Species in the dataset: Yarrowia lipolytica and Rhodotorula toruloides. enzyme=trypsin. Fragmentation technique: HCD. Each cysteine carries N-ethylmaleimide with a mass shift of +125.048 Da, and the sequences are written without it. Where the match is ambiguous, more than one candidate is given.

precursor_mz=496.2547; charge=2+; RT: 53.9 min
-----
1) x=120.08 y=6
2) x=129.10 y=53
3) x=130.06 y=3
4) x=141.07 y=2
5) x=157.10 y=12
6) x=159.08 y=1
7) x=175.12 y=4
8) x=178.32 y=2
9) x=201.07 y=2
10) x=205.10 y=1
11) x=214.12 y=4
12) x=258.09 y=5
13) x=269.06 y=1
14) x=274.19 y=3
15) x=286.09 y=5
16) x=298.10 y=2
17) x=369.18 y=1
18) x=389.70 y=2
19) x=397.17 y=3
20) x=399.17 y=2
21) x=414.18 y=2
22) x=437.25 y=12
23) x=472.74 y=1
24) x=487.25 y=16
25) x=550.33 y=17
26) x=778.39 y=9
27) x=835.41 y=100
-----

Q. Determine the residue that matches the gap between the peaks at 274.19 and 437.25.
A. The distance between the peaks is 163.06, which fits the residue mass of tyrosine (Y), 163.06.

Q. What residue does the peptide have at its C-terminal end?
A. Arginine, i.e. R.

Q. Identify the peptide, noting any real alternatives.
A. GVGCLYVR, probability 0.99

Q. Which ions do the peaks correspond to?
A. 175.12 -> y1; 274.19 -> y2; 437.25 -> y3; 550.33 -> y4; 778.39 -> y5; 389.70 -> y5++; 835.41 -> y6; 157.10 -> b2; 214.12 -> b3; 129.10 -> a2; 487.25 -> p-H2O++; 258.09 -> int(GC-CO); 286.09 -> int(GC); 399.17 -> int(GCL)

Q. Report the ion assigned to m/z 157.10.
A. m/z 157.10 is identified as b2, representing the first 2 residues (GV), charge 1+.

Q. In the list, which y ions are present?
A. y1, y2, y3, y4, y5 and y6.